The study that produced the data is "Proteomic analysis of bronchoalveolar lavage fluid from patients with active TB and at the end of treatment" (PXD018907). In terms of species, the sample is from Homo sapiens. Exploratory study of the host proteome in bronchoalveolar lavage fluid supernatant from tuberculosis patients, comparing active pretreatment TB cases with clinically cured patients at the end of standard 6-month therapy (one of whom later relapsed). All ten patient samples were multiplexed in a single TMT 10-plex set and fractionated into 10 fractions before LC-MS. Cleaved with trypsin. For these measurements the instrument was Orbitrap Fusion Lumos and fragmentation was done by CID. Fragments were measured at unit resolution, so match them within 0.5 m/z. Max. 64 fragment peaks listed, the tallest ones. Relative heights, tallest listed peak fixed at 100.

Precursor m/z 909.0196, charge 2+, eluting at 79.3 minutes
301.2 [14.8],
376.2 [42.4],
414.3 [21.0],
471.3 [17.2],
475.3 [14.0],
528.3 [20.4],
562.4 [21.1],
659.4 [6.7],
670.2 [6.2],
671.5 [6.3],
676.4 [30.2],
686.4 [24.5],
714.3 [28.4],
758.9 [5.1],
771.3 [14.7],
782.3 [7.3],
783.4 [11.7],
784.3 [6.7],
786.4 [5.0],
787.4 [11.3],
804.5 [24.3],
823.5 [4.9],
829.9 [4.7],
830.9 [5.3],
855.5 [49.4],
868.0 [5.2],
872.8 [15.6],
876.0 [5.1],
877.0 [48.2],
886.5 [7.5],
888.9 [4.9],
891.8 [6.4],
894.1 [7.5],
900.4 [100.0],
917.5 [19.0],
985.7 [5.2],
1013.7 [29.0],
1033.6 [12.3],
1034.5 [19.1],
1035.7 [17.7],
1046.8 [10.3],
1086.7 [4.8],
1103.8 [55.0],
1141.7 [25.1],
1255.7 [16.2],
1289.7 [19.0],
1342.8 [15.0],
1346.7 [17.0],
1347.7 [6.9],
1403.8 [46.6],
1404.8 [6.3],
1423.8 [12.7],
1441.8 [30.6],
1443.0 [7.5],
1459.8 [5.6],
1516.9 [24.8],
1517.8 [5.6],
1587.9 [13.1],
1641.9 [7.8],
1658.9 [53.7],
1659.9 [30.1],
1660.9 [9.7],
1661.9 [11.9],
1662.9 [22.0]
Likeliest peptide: [TMT6plex]-ALGGWGELQNSVK[TMT6plex] (very strong, 99%)
Modified residues: a TMT 6/10/11-plex tag on the N-terminus and a TMT 6/10/11-plex tag on K13 | Molecular formula: C76[13C]8H135N19[15N]2O23 | Explained intensity: 55% | Backbone bonds with an ion: 12 of 12 | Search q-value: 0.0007
Matched peaks:
301.2 [14.8] b1+,
376.2 [42.4] y1+,
414.3 [21.0] b2+,
471.3 [17.2] b3+,
475.3 [14.0] y2+,
528.3 [20.4] b4+,
562.4 [21.1] y3+,
659.4 [6.7] y4-NH3+,
670.2 [6.2] unassigned,
671.5 [6.3] unassigned,
676.4 [30.2] y4+,
686.4 [24.5] a5+,
714.3 [28.4] b5+,
758.9 [5.1] y12++,
771.3 [14.7] b6+,
782.3 [7.3] unassigned,
783.4 [11.7] unassigned,
784.3 [6.7] unassigned,
786.4 [5.0] y5-H2O+,
787.4 [11.3] y5-NH3+,
804.5 [24.3] y5+,
823.5 [4.9] unassigned,
829.9 [4.7] unassigned,
830.9 [5.3] unassigned,
855.5 [49.4] unassigned,
868.0 [5.2] unassigned,
872.8 [15.6] unassigned,
876.0 [5.1] unassigned,
877.0 [48.2] unassigned,
886.5 [7.5] unassigned,
888.9 [4.9] unassigned,
891.8 [6.4] unassigned,
894.1 [7.5] unassigned,
900.4 [100.0] unassigned,
917.5 [19.0] y6+,
985.7 [5.2] unassigned,
1013.7 [29.0] b8+,
1033.6 [12.3] unassigned,
1034.5 [19.1] unassigned,
1035.7 [17.7] unassigned,
1046.8 [10.3] y7+,
1086.7 [4.8] y8-NH3+,
1103.8 [55.0] y8+,
1141.7 [25.1] b9+,
1255.7 [16.2] b10+,
1289.7 [19.0] y9+,
1342.8 [15.0] b11+,
1346.7 [17.0] y10+,
1347.7 [6.9] y10+ isotope,
1403.8 [46.6] y11+,
1404.8 [6.3] y11+ isotope,
1423.8 [12.7] b12-H2O+,
1441.8 [30.6] b12+,
1443.0 [7.5] unassigned,
1459.8 [5.6] unassigned,
1516.9 [24.8] y12+,
1517.8 [5.6] y12+ isotope,
1587.9 [13.1] unassigned,
1641.9 [7.8] unassigned,
1658.9 [53.7] unassigned,
1659.9 [30.1] unassigned,
1660.9 [9.7] unassigned,
1661.9 [11.9] unassigned,
1662.9 [22.0] unassigned